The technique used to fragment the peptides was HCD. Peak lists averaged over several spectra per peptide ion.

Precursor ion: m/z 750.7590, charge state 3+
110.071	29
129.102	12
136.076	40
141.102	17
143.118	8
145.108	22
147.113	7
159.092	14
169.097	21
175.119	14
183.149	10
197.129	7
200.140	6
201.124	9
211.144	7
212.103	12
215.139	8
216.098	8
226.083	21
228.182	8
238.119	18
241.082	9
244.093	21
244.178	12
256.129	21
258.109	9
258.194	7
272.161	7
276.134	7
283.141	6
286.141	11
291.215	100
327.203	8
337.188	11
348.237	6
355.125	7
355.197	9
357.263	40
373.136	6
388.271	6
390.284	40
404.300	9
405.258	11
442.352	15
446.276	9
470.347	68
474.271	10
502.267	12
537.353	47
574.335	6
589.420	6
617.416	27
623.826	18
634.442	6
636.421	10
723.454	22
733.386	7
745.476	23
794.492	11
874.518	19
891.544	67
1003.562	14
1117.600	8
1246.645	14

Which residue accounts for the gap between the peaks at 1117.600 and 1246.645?
Measured gap 129.045 versus residue mass 129.043: a match to glutamate (E).

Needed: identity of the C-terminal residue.
K (lysine).

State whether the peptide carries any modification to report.
Yes. Mods: an iTRAQ 4-plex tag on the N-terminus and an iTRAQ 4-plex tag on K17.

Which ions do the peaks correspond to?
y1 (291.22), y2 (390.28), y3 (537.35), y4 (636.42), y5 (723.45), y6 (794.49), y7 (891.54), y7^2+ (446.28), b1 (244.18), b2 (357.26), b3 (470.35), b4 (617.42), b5 (745.48), b6 (874.52), b7 (1003.56), b8 (1117.60), b9 (1246.65), a3 (442.35), a4 (589.42), int. PA-CO (141.10), int. PA (169.10), int. IP-CO (183.15), int. IP (211.14), int. EN-CO (216.10), int. EN-H2O (226.08), int. PAS-H2O (238.12), int. EN (244.09), int. PAS (256.13), int. QE (258.11), int. FQ (276.13), int. EEN-H2O (355.13), int. PASV (355.20), int. EEN (373.14), int. PASVF (502.27), cleaved tag (145.11)

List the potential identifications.
(itraq4)-VLIFQEENEIPASVFVK(itraq4)
Chance of being right: 0.99

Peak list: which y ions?
y1, y2, y3, y4, y5, y6 and y7.

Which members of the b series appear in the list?
b1, b2, b3, b4, b5, b6, b7, b8 and b9.

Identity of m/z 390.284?
The ion y2 accounts for m/z 390.284: the last 2 residues (VK), charge 1+.